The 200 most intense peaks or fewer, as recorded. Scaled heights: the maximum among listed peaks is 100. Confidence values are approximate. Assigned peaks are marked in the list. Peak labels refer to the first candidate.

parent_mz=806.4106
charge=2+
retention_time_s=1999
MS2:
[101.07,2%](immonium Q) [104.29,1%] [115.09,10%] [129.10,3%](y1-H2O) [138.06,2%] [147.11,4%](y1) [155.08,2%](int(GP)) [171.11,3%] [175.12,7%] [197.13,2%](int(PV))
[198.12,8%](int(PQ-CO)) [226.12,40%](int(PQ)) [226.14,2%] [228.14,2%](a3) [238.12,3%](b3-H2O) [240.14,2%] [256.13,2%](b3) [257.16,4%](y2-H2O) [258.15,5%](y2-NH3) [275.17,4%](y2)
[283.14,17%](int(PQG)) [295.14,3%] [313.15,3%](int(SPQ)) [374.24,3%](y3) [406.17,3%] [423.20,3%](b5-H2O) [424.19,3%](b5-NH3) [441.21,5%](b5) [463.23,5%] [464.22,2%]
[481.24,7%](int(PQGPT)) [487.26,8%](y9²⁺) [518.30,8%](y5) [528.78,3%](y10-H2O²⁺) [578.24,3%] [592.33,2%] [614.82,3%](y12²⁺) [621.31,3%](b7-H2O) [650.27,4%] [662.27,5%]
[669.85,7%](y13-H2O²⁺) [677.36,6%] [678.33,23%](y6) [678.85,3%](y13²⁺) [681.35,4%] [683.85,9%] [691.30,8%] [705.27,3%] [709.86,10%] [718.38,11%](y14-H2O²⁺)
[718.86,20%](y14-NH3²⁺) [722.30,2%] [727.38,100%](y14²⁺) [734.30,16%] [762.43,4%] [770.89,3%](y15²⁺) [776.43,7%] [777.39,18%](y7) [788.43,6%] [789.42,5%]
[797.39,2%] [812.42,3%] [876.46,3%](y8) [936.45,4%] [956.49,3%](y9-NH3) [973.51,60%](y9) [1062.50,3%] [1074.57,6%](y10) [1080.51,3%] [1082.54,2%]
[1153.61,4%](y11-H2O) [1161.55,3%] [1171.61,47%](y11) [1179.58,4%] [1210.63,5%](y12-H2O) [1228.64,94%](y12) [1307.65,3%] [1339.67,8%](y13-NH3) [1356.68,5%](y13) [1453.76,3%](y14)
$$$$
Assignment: ASPQGPTPVVC(+57.02)GSVQK
Chance of being right: 0.99
Other candidates: none
Elemental formula: C68H114N20O23S | Calculated monoisotopic mass: 1610.8086 Da | Backbone bonds with an ion: 14 of 15 | Precursor neutral mass: 1610.807 Da

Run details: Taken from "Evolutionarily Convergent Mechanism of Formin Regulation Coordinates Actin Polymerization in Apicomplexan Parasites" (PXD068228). The sample was sourced from Toxoplasma gondii ME49. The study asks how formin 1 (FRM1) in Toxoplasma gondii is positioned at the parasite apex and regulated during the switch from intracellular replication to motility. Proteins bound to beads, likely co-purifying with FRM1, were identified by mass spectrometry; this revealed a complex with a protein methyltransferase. Conditions of this sample: strain: ME49; extract: in-gel tryptic digest. The digesting enzyme was trypsin. The data come from Orbitrap Eclipse.